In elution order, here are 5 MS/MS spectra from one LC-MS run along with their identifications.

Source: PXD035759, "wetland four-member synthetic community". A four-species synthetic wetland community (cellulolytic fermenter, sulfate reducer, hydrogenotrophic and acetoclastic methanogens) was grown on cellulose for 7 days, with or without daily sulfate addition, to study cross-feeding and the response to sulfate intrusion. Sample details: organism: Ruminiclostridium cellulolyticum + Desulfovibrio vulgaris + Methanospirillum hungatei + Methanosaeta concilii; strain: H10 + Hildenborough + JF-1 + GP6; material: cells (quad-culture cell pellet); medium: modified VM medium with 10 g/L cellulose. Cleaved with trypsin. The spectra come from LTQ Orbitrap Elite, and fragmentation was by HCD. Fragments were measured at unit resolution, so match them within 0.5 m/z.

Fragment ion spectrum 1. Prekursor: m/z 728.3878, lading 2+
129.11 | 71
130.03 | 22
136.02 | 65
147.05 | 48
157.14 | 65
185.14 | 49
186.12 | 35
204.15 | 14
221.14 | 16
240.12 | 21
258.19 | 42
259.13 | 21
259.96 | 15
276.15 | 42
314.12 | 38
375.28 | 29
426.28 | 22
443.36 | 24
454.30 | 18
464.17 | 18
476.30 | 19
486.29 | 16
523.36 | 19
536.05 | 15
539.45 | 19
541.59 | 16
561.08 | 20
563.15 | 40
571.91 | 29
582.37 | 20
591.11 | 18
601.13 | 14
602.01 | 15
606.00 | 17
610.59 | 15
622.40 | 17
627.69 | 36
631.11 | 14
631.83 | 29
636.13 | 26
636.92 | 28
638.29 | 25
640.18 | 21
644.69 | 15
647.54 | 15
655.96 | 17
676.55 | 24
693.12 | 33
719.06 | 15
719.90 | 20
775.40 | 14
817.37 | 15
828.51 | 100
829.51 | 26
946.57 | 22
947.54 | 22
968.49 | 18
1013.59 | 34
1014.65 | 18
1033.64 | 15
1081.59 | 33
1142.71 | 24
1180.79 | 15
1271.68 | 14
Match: ALEEGKPENIVEK
Estimated confidence: 99%
Identified fragments: 147.05 is y1 | 276.15 is y2 | 375.28 is y3 | 828.51 is y7 | 1013.59 is y9 | 1142.71 is y10 | 571.91 is y10^2 | 1271.68 is y11 | 693.12 is y12^2 | 185.14 is b2 | 314.12 is b3 | 443.36 is b4 | 968.49 is b9 | 1081.59 is b10 | 1180.79 is b11 | 129.11 is y1-18 | 258.19 is y2-18 | 157.14 is a2 | 829.51 is y7+i | 1014.65 is y9+i

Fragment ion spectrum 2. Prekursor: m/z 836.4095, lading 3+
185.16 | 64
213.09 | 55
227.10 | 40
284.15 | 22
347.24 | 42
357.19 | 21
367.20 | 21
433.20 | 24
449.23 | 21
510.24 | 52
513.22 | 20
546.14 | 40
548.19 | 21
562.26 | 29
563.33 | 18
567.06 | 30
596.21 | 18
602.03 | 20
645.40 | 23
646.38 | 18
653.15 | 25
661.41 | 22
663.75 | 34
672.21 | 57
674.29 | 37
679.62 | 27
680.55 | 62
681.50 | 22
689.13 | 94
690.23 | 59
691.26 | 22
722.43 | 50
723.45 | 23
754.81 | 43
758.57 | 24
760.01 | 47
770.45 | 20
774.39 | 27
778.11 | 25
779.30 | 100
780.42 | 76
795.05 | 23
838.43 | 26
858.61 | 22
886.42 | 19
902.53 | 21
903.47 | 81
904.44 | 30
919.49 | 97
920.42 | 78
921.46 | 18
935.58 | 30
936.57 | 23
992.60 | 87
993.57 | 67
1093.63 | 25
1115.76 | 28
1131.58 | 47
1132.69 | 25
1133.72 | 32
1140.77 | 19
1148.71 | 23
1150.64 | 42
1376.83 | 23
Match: VIPGFM(+15.99)IQGGDPEGTGVGGPDYSIK
Estimated confidence: 98%
Identified fragments: 347.24 is y3 | 510.24 is y4 | 722.43 is y6 | 779.30 is y7 | 935.58 is y9 | 992.60 is y10 | 1093.63 is y11 | 1150.64 is y12 | 1376.83 is y14 | 689.13 is y14^2 | 213.09 is b2 | 367.20 is b4 | 661.41 is b6 | 774.39 is b7 | 902.53 is b8 | 1131.58 is b11 | 679.62 is b13^2 | 758.57 is b15^2 | 858.61 is y18-18^2 | 778.11 is b16-18^2 | 1115.76 is b23-18^2 | 185.16 is a2 | 723.45 is y6+i | 936.57 is y9+i | 993.57 is y10+i | 1132.69 is b11+i

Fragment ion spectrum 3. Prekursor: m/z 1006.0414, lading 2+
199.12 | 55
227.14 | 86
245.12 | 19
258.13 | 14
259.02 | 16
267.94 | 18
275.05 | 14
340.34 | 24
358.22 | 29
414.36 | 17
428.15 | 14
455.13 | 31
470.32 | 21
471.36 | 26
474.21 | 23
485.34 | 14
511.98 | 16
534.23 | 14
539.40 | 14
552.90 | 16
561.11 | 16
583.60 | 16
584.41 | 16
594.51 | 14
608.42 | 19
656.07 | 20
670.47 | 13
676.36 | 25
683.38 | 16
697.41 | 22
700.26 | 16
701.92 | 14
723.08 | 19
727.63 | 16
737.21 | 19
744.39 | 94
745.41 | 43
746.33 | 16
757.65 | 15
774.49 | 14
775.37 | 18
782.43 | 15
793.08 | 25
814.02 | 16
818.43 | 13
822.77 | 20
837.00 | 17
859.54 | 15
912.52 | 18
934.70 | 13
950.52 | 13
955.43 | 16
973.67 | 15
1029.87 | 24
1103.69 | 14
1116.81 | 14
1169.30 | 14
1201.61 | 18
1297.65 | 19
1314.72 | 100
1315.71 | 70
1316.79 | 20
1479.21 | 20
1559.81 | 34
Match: LIILDEPTSGLDPLMQQK
Estimated confidence: 99%
Identified fragments: 275.05 is y2 | 534.23 is y4 | 744.39 is y6 | 859.54 is y7 | 1314.72 is y12 | 227.14 is b2 | 340.34 is b3 | 697.41 is b6 | 258.13 is y2-17 | 1297.65 is y12-17 | 199.12 is a2 | 745.41 is y6+i | 1315.71 is y12+i

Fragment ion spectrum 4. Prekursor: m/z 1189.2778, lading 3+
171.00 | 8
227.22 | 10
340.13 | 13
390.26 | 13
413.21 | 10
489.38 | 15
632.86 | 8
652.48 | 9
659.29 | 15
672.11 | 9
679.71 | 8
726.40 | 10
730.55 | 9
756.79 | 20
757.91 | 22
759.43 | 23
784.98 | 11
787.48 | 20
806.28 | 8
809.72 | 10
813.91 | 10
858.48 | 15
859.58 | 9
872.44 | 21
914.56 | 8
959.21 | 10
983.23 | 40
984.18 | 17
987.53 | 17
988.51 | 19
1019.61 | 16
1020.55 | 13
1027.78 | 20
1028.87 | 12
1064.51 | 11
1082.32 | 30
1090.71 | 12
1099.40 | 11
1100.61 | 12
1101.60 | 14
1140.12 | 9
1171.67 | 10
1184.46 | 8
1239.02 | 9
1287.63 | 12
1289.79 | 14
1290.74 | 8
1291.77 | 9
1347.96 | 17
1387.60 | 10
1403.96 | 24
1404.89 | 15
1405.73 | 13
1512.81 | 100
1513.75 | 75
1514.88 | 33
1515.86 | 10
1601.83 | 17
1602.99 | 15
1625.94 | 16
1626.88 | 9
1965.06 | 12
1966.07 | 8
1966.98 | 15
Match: SM(+15.99)AKDPIIFAQANPTPEILPEDALEAGAAVVGTGR
Estimated confidence: 99%
Identified fragments: 390.26 is y4 | 489.38 is y5 | 659.29 is y7 | 730.55 is y8 | 787.48 is y9 | 858.48 is y10 | 987.53 is y11 | 1100.61 is y12 | 1171.67 is y13 | 1512.81 is y16 | 1625.94 is y17 | 813.91 is y17^2 | 1965.06 is y20 | 983.23 is y20^2 | 1082.32 is y22^2 | 1239.02 is y25^2 | 1347.96 is y27^2 | 759.43 is b7 | 872.44 is b8 | 1019.61 is b9 | 1090.71 is b10 | 1289.79 is b12 | 1601.83 is b15 | 914.56 is b17^2 | 1027.78 is b19^2 | 859.58 is y10+i | 1020.55 is b9+i | 1290.74 is b12+i | 1513.75 is y16+i | 1602.99 is b15+i | 1626.88 is y17+i | 1966.07 is y20+i

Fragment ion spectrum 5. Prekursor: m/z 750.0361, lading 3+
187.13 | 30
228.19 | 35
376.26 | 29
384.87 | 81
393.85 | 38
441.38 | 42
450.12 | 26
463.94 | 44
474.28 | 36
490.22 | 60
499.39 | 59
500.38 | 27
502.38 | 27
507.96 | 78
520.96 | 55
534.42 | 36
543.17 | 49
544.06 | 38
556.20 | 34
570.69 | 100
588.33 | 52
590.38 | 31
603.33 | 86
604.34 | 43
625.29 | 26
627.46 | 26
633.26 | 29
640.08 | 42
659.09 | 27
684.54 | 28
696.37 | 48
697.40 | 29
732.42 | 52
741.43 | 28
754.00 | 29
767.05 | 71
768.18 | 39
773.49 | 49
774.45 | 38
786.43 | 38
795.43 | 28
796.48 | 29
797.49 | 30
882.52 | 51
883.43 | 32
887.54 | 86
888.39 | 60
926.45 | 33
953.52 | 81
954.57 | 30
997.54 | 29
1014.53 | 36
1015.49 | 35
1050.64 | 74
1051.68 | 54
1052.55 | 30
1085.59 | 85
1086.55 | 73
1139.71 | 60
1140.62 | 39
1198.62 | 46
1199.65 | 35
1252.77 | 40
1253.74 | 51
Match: RSDDNPTIDALYNGILNSNR
Estimated confidence: 99%
Identified fragments: 376.26 is y3 | 490.22 is y4 | 603.33 is y5 | 773.49 is y7 | 887.54 is y8 | 1050.64 is y9 | 474.28 is b4 | 588.33 is b5 | 786.43 is b7 | 393.85 is b7^2 | 450.12 is b8^2 | 1014.53 is b9 | 507.96 is b9^2 | 1085.59 is b10 | 543.17 is b10^2 | 1198.62 is b11 | 767.05 is b14^2 | 997.54 is b9-17 | 604.34 is y5+i | 888.39 is y8+i | 1051.68 is y9+i | 1086.55 is b10+i | 1199.65 is b11+i